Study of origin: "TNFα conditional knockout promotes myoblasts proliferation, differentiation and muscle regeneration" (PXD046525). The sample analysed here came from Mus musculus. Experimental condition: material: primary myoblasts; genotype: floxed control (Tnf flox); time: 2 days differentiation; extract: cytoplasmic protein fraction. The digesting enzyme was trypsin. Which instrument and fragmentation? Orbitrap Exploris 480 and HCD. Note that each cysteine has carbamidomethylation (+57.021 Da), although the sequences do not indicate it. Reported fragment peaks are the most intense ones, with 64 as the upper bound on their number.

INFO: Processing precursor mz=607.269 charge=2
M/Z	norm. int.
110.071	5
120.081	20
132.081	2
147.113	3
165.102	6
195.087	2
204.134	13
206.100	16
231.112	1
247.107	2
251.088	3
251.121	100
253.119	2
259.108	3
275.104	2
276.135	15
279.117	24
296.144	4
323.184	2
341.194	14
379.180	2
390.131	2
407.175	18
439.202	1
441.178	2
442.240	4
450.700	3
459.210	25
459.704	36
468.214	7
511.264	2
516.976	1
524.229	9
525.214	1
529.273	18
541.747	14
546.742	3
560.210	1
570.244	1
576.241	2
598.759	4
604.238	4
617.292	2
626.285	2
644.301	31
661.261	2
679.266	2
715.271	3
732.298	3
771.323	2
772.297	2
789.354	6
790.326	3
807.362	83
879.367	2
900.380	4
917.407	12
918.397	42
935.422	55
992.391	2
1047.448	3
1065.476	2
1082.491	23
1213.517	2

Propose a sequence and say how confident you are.
  MFQYDSTHGK 99%

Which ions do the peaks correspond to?
y1 +K 147.11, y2 +G 204.13, y3 +H 341.19, y4 +T 442.24, y5 +S 529.27, y6 +D 644.30, y7 +Y 807.36, y8 +Q 935.42, y8(2+) 468.21, y9 +F 1082.49, y9(2+) 541.75, b2 +MF 279.12, b3 +Q 407.18, b4 +Y 570.24, b6 +DS 772.30, y3-H2O 323.18, y5-H2O 511.26, y6-H2O 626.29, y7-H2O 789.35, y8-H2O 917.41, y8-NH3 918.40, y8-H2O(2+) 459.21, y8-NH3(2+) 459.70, b8-H2O 992.39, b9-H2O(2+) 525.21, a2 251.12, a3 379.18, precursor-NH3(2+) 598.76, internal-HG 195.09, internal-FQ 276.14, imm. H 110.07, imm. F 120.08

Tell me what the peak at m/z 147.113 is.
The ion y1 gives the peak at m/z 147.113; it corresponds to the last residue (K), charge 1+.

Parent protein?
Glyceraldehyde-3-phosphate dehydrogenase (Gapdh, P16858), residues 44 to 53 (shared; other genes: 3).

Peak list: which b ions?
b2, b3, b4 and b6.

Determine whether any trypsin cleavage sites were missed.
Missed sites: 0.